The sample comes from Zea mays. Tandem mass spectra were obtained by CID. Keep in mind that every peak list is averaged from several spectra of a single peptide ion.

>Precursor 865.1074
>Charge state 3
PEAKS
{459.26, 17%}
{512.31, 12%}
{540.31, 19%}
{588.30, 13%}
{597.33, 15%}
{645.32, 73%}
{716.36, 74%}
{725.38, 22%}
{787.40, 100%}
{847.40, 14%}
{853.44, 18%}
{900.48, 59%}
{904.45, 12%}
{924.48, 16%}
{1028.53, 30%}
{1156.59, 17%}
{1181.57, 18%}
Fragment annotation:
ion	m/z
y5	459.26
y6 +E	588.30
y7 +G	645.32
y8 +A	716.36
y9 +A	787.40
y10 +L	900.48
y11 +Q	1028.53
y12 +Q	1156.59
b7	540.31
b8 +G	597.33
b10 +GA	725.38
b12 +GA	853.44
b13 +A	924.48
b16 +DAA	1181.57
a7	512.31
Best candidate: AAAVGGLGGAGAADAAQQQQLAAGEAAAAR [90%]
Modifications: none
Monoisotopic mass: 2592.3004 Da
Backbone bonds with an ion: 14 of 29
Order not fixed by the main ion series: A1-L7, G9-A10, G11-A12, D14-A16, A26-R30